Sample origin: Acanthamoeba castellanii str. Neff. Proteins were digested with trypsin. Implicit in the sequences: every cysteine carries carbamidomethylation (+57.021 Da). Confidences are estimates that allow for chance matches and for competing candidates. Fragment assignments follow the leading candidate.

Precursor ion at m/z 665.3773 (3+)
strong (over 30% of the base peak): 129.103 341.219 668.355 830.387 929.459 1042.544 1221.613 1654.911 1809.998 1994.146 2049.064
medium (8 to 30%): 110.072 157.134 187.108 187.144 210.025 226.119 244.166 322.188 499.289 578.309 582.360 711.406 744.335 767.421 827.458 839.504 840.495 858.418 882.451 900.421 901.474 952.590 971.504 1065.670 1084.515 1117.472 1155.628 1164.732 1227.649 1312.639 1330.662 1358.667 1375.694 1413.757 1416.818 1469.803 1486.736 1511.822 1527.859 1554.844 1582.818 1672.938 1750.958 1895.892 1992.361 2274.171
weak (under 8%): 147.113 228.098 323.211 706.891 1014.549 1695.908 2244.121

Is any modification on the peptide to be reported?
Nope.

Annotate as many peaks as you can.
{"110.07": "immonium H", "129.10": "y(1)-H2O", "147.11": "y(1)", "157.13": "a(2)", "244.17": "y(2)", "322.19": "b(3)", "341.22": "y(3)", "578.31": "b(5)", "582.36": "y(6)", "706.89": "b(12)^2+", "711.41": "y(7)", "827.46": "b(15)^2+", "830.39": "b(7)", "839.50": "y(8)", "929.46": "b(8)", "952.59": "y(9)", "1014.55": "a(9)", "1042.54": "b(9)", "1065.67": "y(10)", "1155.63": "b(10)", "1164.73": "y(11)", "1416.82": "y(13)", "1511.82": "b(13)", "1527.86": "y(14)-NH3", "1654.91": "y(15)-H2O", "1672.94": "y(15)", "1750.96": "b(16)", "1810.00": "y(16)"}

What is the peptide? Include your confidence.
ALHQQHDVLLKEVAAPPK (almost certain)